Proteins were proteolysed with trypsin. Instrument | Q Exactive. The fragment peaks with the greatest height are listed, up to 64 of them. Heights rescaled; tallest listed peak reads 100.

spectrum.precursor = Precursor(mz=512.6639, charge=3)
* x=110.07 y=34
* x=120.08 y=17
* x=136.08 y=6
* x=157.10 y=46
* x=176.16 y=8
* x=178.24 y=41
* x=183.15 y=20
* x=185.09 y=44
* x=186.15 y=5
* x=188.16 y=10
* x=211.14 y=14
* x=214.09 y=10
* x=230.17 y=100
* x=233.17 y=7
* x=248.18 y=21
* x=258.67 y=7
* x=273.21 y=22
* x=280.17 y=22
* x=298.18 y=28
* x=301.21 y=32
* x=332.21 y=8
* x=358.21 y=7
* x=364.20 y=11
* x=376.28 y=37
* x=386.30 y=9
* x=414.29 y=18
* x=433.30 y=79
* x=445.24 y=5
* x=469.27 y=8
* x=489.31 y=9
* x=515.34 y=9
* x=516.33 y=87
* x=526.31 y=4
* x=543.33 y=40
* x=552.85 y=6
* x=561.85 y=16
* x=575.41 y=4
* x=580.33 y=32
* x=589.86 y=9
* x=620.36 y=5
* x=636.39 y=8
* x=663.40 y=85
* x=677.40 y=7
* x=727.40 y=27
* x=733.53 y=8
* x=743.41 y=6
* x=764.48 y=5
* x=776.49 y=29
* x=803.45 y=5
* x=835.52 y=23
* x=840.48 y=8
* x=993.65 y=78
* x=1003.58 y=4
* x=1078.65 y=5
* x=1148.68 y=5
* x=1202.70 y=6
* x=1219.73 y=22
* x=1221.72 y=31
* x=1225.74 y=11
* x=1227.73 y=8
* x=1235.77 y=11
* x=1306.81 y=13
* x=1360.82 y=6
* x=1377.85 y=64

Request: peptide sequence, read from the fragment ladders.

The neutral mass calculated from the precursor m/z 512.6639 and charge 3+ is 1534.970 Da.

y ladder as read from the C-terminus, with water plus a proton (19.018) as the base:
y1 376.28: +357.26 = K(+229.16)
y2 733.53: +357.25 = K(+229.16)
y4 993.65: +260.12 = possibly L/I + M(+15.99), or P + Y (order not shown)
y6 1235.77: +242.12 = possibly E + L/I, or N + Q (order not shown)
Beyond the last y ion, up to the whole peptide (MH+): 300.21 = A with the terminal +229.16

The b series goes from the N-terminus, and its starting value is a proton (1.007):
b1 301.21: +300.20 = A with the terminal +229.16
b2 414.29: +113.08 = L/I
b3 543.33: +129.04 = E
b5 803.45: +260.12 = possibly L/I + M(+15.99), or P + Y (order not shown)
Beyond the last b ion, up to the whole peptide (MH+, less water): 714.52 = a gap consistent with K(+229.16) + K(+229.16)

Combined: (tmt)-ALE(260.12 Da)K(tmt)K(tmt). These steps give only the mass of each gap. Any L could be I.

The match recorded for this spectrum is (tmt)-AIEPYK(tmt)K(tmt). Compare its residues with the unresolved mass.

260.12: PY, 260.116 by calculation
Peptide mass: 1534.969 Da (calculated).

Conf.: very high, 98%
Labelled peaks: [(136.08, "imm Y"), (230.17, "tag ion"), (273.21, "a1"), (301.21, "b1"), (376.28, "y1"), (386.30, "a2"), (414.29, "b2"), (515.34, "a3"), (543.33, "b3"), (552.85, "y5-H2O²⁺"), (561.85, "y5²⁺"), (733.53, "y2"), (803.45, "b5"), (993.65, "y4"), (1235.77, "y6")]